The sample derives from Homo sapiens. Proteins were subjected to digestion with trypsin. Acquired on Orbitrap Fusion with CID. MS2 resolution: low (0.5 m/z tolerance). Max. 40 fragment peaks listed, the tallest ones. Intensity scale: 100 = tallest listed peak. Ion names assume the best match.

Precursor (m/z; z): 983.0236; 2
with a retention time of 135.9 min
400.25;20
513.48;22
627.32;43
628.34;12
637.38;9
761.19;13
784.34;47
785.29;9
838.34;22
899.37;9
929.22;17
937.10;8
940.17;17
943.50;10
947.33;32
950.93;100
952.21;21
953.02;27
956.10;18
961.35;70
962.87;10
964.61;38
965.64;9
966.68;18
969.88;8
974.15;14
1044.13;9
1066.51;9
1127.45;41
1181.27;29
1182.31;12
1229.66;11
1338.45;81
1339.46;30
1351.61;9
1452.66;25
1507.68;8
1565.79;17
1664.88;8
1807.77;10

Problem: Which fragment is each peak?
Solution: 637.38 -> y3 +C(cam)TK(tmt) | 784.34 -> y4 +F | 899.37 -> y5 +D | 1127.45 -> y7 +PM | 1338.45 -> y9 +PN | 1452.66 -> y10 +N | 1565.79 -> y11 +L | 1664.88 -> y12 +V | 400.25 -> b2 +(tmt)-AV | 513.48 -> b3 +L | 627.32 -> b4 +N | 838.34 -> b6 +PN | 1066.51 -> b8 +PM | 974.15 -> prec-H2O++ | 628.34 -> b4 iso1 | 785.29 -> y4 iso1 | 1339.46 -> y9 iso1

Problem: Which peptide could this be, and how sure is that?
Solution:
1. (tmt)-AVLNPNPMDFC(cam)TK(tmt) 0.99

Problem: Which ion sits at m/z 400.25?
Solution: The peak at m/z 400.25 is b2: the first 2 residues (AV), charge 1+.

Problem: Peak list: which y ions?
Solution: y3, y4, y5, y7, y9, y10, y11 and y12.

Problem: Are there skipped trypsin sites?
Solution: None.

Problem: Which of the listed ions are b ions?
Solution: b2, b3, b4, b6 and b8.